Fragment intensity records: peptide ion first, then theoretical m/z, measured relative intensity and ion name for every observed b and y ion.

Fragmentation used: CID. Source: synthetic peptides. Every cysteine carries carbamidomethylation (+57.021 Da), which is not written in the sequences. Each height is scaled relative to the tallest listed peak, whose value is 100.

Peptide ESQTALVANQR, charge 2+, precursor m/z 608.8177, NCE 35
303.178 7 y_2
345.140 3 b_3
386.227 1 y_7^2
417.220 58 y_3
446.188 4 b_4
488.258 100 y_4
500.780 9 y_9^2
517.225 22 b_5
544.296 4 y_10^2
587.326 72 y_5
630.309 16 b_6
700.410 77 y_6
729.378 31 b_7
771.447 16 y_7
800.415 27 b_8
872.495 14 y_8
914.458 4 b_9
1042.516 4 b_10

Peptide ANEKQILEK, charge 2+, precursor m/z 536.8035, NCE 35
186.087 20 b_2
222.116 11 b_4^2
276.155 38 y_2
315.130 25 b_3
342.687 4 b_6^2
379.742 9 y_6^2
389.239 60 y_3
399.229 4 b_7^2
443.225 11 b_4
444.263 29 y_7^2
463.751 16 b_8^2
501.285 100 y_8^2
502.324 40 y_4
571.283 20 b_5
630.382 80 y_5
684.367 40 b_6
758.477 91 y_6
797.452 55 b_7
887.520 53 y_7
926.494 58 b_8

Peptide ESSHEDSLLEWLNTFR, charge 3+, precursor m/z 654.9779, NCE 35
217.082 2 b_2
269.143 4 y_4^2
322.187 11 y_2
325.685 6 y_5^2
343.125 4 b_6^2
386.641 4 b_7^2
418.724 28 y_6^2
423.235 21 y_3
441.173 6 b_4
443.183 15 b_8^2
483.246 19 y_7^2
499.725 40 b_9^2
537.278 100 y_4
539.788 30 y_8^2
564.246 57 b_10^2
570.215 26 b_5
596.330 13 y_9^2
639.846 40 y_10^2
650.362 49 y_5
685.242 4 b_6
697.359 19 y_11^2
713.828 92 b_12^2
761.880 9 y_12^2
770.849 11 b_13^2
772.274 15 b_7
821.373 21 b_14^2
836.441 100 y_6
873.926 4 y_14^2
885.358 43 b_8
894.907 9 b_15^2
917.442 9 y_15^2
965.484 43 y_7
998.443 32 b_9
1078.568 4 y_8
1127.485 32 b_10
1313.564 4 b_11

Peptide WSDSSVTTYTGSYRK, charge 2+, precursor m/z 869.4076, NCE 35
274.119 3 b_2
303.214 3 y_2
389.146 5 b_3
466.277 4 y_3
476.178 7 b_4
488.248 4 y_8^2
538.772 2 y_9^2
553.309 7 y_4
563.210 3 b_5
588.306 8 y_10^2
610.331 31 y_5
631.822 4 y_11^2
662.278 6 b_6
675.338 58 y_12^2
711.378 51 y_6
732.852 30 y_13^2
763.326 7 b_7
776.368 22 y_14^2
796.355 11 b_14^2
874.442 8 y_7
975.489 42 y_8
1027.437 3 b_9
1076.537 100 y_9
1128.484 2 b_10
1175.605 26 y_10
1185.506 3 b_11
1262.638 19 y_11
1349.670 9 y_12
1464.697 6 y_13
1551.729 3 y_14
1591.702 3 b_14

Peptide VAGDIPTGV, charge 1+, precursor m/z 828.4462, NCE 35
276.155 2 y_3
343.161 2 b_4
373.208 100 y_4
456.245 12 b_5
486.292 6 y_5
553.298 2 b_6
654.346 6 b_7
658.341 4 y_7
711.367 19 b_8
729.378 5 y_8

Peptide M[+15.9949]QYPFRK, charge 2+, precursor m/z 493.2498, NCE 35
147.113 1 y_1
276.101 26 b_2
303.214 4 y_2
355.703 4 y_5^2
419.732 10 y_6^2
439.165 69 b_3
450.282 4 y_3
547.335 100 y_4
683.286 1 b_5
710.398 66 y_5
838.457 4 y_6
839.387 9 b_6